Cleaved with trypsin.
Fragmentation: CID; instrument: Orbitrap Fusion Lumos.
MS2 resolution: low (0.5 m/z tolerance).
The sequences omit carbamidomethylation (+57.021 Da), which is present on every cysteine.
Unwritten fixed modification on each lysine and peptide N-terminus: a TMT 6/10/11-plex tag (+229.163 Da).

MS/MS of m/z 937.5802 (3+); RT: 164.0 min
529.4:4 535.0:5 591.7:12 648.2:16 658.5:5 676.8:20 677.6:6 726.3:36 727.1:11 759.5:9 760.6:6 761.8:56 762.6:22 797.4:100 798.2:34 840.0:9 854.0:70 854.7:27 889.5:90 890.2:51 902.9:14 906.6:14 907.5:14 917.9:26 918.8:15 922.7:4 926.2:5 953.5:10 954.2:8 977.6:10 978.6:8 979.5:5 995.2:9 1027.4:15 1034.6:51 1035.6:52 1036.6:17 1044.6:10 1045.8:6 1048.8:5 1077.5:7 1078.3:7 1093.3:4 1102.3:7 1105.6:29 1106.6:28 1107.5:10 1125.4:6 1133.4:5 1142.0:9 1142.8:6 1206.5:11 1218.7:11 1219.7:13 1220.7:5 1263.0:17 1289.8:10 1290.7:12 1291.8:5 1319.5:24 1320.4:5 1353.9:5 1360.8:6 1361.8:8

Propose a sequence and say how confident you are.
#1 LVKPTAIIGVAAIAGAFTEQILR (very high, 99%)

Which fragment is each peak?
529.4 (y4), 658.5 (y5 +E), 759.5 (y6 +T), 906.6 (y7 +F), 977.6 (y8 +A), 1034.6 (y9 +G), 1105.6 (y10 +A), 1218.7 (y11 +I), 1289.8 (y12 +A), 1360.8 (y13 +A), 907.5 (y18^2+), 535.0 (b6^2+), 591.7 (b7^2+ +I), 648.2 (b8^2+ +I), 676.8 (b9^2+ +G), 726.3 (b10^2+ +V), 761.8 (b11^2+ +A), 797.4 (b12^2+ +A), 854.0 (b13^2+ +I), 889.5 (b14^2+ +A), 917.9 (b15^2+ +G), 953.5 (b16^2+ +A), 1077.5 (b18^2+ +FT), 1142.0 (b19^2+ +E)

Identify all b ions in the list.
b6, b7, b8, b9, b10, b11, b12, b13, b14, b15, b16, b18 and b19.

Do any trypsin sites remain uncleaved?
There are none.

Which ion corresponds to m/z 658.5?
The peak at m/z 658.5 is assigned to y5, which represents the last 5 residues (EQILR), charge 1+.